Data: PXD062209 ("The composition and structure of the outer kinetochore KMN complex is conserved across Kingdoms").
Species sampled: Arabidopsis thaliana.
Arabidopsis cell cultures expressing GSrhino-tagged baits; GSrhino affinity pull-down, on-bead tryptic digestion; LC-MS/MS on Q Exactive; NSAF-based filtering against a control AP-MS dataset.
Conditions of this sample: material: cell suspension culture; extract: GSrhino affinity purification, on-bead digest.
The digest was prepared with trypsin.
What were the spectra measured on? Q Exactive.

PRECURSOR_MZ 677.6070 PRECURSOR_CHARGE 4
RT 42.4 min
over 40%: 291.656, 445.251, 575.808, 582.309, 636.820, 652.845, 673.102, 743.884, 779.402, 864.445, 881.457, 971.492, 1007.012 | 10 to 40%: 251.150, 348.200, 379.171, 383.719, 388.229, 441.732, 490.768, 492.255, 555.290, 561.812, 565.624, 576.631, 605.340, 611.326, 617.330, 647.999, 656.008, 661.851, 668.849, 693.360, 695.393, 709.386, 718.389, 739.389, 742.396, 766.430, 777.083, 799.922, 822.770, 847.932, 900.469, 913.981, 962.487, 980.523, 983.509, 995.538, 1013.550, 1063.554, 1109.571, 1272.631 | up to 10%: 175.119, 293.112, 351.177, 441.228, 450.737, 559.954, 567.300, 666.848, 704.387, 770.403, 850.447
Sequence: (ac)-AQHLLHGTLHATIYEVDALHGGGVR
ID confidence: very high, 99%
Calculated monoisotopic mass: 2706.3990 Da; Bonds covered: 20 of 24; Measured neutral mass: 2706.399 Da; Order not shown by the fragments: A1-Q2, G7-T8, G22-V24
Identified fragments: {"prec-H2O(4+)": 673.102, "y6": 582.309, "y5": 445.251, "b17(2+)": 971.492, "y6(2+)": 291.656, "b15(2+)": 864.445, "y12(2+)": 636.820, "y14(2+)": 743.884, "b18(2+)": 1007.012, "b10(2+)": 575.808, "y9": 881.457, "y15(2+)": 779.402, "b12-H2O(2+)": 652.845, "y16(3+)": 565.624, "b11(2+)": 611.326, "b12(2+)": 661.851, "y23(4+)": 617.330, "y21(3+)": 739.389, "b3": 379.171, "y22(3+)": 777.083, "y23(3+)": 822.770, "b4": 492.255, "b14(2+)": 799.922, "y12": 1272.631, "b9": 1013.550, "y8(2+)": 383.719, "y7": 695.393, "b13(2+)": 718.389, "y16(2+)": 847.932, "y10": 980.523, "y8": 766.430, "b5": 605.340, "y13(2+)": 693.360, "y19(3+)": 656.008, "y11": 1109.571, "y10(2+)": 490.768, "b8-H2O(2+)": 441.732, "b17(3+)": 647.999, "b16(2+)": 913.981, "b15(3+)": 576.631, "b19(2+)": 1063.554, "b17-H2O(2+)": 962.487, "b9-H2O": 995.538, "y11(2+)": 555.290, "b8": 900.469, "b6": 742.396, "y7(2+)": 348.200, "y4": 388.229, "y19(2+)": 983.509, "internal-HL": 251.150, "b8(2+)": 450.737, "y1": 175.119, "internal-YE": 293.112, "y9(2+)": 441.228, "a3": 351.177, "y15-H2O(2+)": 770.403, "b10-NH3(2+)": 567.300}